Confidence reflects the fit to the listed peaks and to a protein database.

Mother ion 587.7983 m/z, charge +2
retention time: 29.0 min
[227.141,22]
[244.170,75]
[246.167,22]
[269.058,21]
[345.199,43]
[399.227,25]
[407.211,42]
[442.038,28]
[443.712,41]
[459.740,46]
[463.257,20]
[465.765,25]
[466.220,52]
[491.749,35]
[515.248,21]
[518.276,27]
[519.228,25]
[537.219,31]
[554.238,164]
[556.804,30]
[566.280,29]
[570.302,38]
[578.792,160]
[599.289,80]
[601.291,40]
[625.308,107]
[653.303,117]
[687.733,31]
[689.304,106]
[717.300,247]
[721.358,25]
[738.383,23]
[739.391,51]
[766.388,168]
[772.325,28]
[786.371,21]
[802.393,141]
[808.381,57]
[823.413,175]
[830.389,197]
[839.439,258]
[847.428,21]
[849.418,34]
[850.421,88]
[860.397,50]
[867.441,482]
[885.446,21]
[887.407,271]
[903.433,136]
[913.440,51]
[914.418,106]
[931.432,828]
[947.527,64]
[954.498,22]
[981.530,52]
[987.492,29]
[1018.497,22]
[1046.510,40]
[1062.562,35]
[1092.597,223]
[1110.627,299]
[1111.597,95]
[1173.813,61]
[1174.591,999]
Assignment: RYSM[Oxidation]YLTPK
Confidence: 0.99
PTMs: oxidation on M4
Elemental formula: C53H83N13O15S
Calculated mass: 1173.5852 Da
Precursor error: -2.7 ppm
Share of listed intensity explained: 58%
Neutral mass: 1173.582 Da
Order not fixed by the main ion series: Y2-S3, P8-K9
Ion assignments: 227.141 is y2-NH3 | 244.170 is y2 | 407.211 is b3 | 466.220 is b7++ | 537.219 is b4-NH3 | 554.238 is b4 | 578.792 is prec-H2O++ | 653.303 is b5-CH4SO | 689.304 is a5 | 717.300 is b5 | 766.388 is b6-CH4SO | 802.393 is a6 | 830.389 is b6 | 867.441 is b7-CH4SO | 913.440 is b7-H2O | 914.418 is b7-NH3 | 931.432 is b7 | 954.498 is y8-CH4SO | 1018.497 is y8 | 1174.591 is prec

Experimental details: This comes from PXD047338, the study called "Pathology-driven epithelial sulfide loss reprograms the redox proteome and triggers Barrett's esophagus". The sample was obtained from Homo sapiens. Recorded for this sample: material: esophageal biopsy. The proteins were cleaved with trypsin. The instrument in this experiment was timsTOF Pro 2.